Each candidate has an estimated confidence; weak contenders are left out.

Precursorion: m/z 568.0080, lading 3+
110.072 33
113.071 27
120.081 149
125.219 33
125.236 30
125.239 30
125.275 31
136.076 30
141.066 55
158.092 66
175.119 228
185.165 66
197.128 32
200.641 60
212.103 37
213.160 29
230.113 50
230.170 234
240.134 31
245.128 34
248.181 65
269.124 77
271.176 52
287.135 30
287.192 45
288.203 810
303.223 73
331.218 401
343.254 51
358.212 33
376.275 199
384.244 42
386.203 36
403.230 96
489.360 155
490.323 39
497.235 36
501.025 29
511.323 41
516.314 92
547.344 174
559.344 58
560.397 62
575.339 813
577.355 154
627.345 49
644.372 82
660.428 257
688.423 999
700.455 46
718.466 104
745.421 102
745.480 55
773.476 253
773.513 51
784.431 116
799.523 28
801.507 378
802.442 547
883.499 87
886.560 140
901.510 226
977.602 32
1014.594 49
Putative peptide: (tmt)-TPFLLVGTQIDLR (secure)
Chemical formula: C76[13C]4H133N18[15N]O21 | Neutral mass: 1701.002 Da
Matched peaks: {"b4": 688.423, "b3": 575.339, "y2": 288.203, "y7": 802.442, "b1": 331.218, "b5": 801.507, "a4": 660.428, "cleaved tag": 230.170, "y1": 175.119, "y8": 901.510, "a3": 547.344, "F immonium": 120.081, "y7-H2O": 784.431, "y6": 745.421, "y3": 403.230, "y4": 516.314, "y8-H2O": 883.499, "y5": 644.372, "internal GTQ-H2O": 269.124, "a1": 303.223, "internal LV-CO": 185.165, "y1-NH3": 158.092, "y2-NH3": 271.176, "a5": 773.513, "internal TQ": 230.113, "y5-NH3": 627.345, "y9": 1014.594, "internal TQ-H2O": 212.103, "y3-NH3": 386.203, "internal PF": 245.128, "internal PFL": 358.212, "internal GTQ": 287.135, "internal LV": 213.160}

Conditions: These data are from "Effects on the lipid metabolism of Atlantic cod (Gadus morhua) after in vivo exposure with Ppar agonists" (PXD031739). The biological material was derived from Gadus morhua. Conditions of this sample: material: liver. Proteolytic enzyme: trypsin. Acquisition details: instrument Q Exactive, fragmentation HCD.